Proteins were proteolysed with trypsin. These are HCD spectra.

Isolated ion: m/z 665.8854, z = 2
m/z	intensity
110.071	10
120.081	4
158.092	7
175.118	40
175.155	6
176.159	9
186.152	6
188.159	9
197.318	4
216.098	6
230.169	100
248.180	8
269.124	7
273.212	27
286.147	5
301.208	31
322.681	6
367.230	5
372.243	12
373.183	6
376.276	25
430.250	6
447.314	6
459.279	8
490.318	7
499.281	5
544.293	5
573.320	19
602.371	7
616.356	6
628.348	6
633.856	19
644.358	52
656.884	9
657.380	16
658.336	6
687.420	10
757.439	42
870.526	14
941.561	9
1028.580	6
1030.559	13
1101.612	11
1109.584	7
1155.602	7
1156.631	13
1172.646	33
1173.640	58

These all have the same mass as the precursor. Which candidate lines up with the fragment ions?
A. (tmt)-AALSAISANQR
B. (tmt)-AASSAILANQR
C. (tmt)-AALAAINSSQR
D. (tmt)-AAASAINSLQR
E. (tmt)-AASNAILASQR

(E)

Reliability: almost certain
Assignments:
y1-NH3	158.092
y1	175.118
internal SQ	216.098
intact tag	230.169
a1	273.212
y2-NH3	286.147
b1	301.208
b2	372.243
y3-NH3	373.183
b3	459.279
b4	573.320
b5	644.358
parent-H2O 2+	656.884
parent-NH3 2+	657.380
y6	687.420
b6	757.439
b7	870.526
b8	941.561
b9	1028.580
y10	1030.559
b10	1156.631